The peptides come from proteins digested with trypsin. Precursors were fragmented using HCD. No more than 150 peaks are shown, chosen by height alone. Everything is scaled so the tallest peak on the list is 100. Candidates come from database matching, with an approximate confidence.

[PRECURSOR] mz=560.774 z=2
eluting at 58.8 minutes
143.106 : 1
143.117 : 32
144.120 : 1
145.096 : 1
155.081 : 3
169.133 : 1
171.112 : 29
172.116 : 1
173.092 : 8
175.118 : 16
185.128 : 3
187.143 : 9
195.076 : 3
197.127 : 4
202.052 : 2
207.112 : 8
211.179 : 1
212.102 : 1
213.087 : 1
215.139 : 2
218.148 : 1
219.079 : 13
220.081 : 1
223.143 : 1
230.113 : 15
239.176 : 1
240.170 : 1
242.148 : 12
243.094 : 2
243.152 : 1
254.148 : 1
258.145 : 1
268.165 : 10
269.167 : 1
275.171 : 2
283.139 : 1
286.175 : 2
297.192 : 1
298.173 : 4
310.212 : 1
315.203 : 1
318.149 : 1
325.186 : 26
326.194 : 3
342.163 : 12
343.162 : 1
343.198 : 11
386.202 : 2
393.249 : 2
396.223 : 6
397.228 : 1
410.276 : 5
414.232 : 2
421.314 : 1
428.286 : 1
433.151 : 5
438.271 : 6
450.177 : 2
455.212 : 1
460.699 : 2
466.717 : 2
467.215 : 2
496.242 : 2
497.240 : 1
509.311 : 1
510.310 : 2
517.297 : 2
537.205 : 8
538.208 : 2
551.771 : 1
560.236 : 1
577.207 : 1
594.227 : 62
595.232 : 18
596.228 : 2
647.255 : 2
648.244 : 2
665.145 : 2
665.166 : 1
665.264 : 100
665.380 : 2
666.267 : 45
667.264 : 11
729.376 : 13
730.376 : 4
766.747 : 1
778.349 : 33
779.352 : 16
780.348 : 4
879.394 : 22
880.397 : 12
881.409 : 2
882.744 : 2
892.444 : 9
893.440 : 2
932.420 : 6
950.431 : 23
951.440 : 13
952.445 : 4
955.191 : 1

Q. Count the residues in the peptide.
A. The peptide is 11 residues long.

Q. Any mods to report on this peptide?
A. Yes, modified as follows: carbamidomethylation on C9.

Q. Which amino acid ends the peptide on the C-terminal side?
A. Arginine (R)

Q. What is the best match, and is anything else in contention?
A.
#1 GIATIAGSC[+57.0215]DR (confident)

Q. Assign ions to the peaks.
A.
665.264 → y6
594.227 → y5
666.267 → y6 isotope
778.349 → y7
143.117 → a2
171.112 → b2
325.186 → b4-H2O
950.431 → y9
879.394 → y8
595.232 → y5 isotope
779.352 → y7 isotope
175.118 → y1
951.440 → y9 isotope
880.397 → y8 isotope
242.148 → b3
667.264 → y6 2nd isotope
343.198 → b4
268.165 → internal IAT-H2O
187.143 → internal TI-CO
173.092 → internal AT
537.205 → y4
438.271 → b5-H2O
932.420 → y9-H2O
433.151 → y3-NH3
952.445 → y9 2nd isotope
197.127 → internal TI-H2O
185.128 → internal IA
155.081 → internal AT-H2O
648.244 → y6-NH3
466.717 → y9-H2O++
450.177 → y3
538.208 → y4 isotope
467.215 → y9-H2O++ isotope
286.175 → internal IAT
647.255 → y6-H2O
215.139 → internal TI
577.207 → y5-NH3
144.120 → a2 isotope
509.311 → b6-H2O
551.771 → precursor-H2O++
315.203 → a4
269.167 → internal IAT-H2O isotope
243.152 → b3 isotope
172.116 → b2 isotope
145.096 → internal AT-CO

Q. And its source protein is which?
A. 3-hydroxybutyryl-CoA dehydrogenase (AZI87_12625, A0A162G9W2, Bdellovibrio bacteriovorus), residues 42 to 52.

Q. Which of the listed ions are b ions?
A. b2, b3 and b4.